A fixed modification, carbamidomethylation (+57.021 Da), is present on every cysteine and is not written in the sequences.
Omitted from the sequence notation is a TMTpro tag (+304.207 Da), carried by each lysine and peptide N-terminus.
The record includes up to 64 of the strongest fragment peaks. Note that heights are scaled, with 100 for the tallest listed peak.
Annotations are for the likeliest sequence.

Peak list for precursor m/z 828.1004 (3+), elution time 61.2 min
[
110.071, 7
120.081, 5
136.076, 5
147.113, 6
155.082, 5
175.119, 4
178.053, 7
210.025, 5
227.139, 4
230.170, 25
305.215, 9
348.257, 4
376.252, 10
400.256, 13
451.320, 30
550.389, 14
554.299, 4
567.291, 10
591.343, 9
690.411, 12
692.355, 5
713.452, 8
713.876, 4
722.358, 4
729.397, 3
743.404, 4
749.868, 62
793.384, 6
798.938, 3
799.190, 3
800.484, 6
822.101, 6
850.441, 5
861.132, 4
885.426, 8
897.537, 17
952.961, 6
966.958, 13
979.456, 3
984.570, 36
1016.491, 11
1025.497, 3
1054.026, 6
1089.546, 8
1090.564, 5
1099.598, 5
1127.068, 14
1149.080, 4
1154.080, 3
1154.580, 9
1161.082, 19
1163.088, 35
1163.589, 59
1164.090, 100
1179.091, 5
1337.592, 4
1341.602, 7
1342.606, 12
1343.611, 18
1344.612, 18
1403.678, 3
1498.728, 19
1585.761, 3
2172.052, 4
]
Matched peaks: 451.320 [y1], 550.389 [y2], 713.452 [y3], 800.484 [y4], 897.537 [y5], 984.570 [y6], 1099.598 [y7], 1054.026 [y15++], 376.252 [b1], 591.343 [b3], 690.411 [b4], 850.441 [b5], 554.299 [b7++], 692.355 [b9++], 1498.728 [b10], 749.868 [b10++], 1585.761 [b11], 793.384 [b11++], 885.426 [b13++], 966.958 [b14++], 1016.491 [b15++], 1090.564 [b7-NH3], 348.257 [a1], 822.101 [prec-H2O+++], 120.081 [imm(F)], 136.076 [imm(Y)], 305.215 [tag ion]
Rank 1: ATNVCTRFEDSPSYVK
Confidence in the match: 0.99
Close rivals: none
Molecular formula: C96[13C]14H174N24[15N]4O34S
Error: -1.0 ppm
Measured neutral mass: 2481.279 Da
Order not shown by the fragments: T2-N3, T6-R7, F8-E9

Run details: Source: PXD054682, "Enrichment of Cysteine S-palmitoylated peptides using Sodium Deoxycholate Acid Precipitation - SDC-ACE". Organisms in this study: Acyrthosiphon pisum and Mus musculus. Conditions of this sample: material: tissue membrane protein fraction (pooled TMT mix of six tissues); tmt channels: kidney, heart, brain, liver, brown adipose tissue, white adipose tissue (2 replicates each), tissue mixture; extract: SDC-ACE enriched de-palmitoylated peptides; method: TMTpro labelling, high pH RP fractionation, Orbitrap Exploris 480, HCD; fraction: high pH fraction 05. The protease here was trypsin. MS/MS fragmentation: HCD.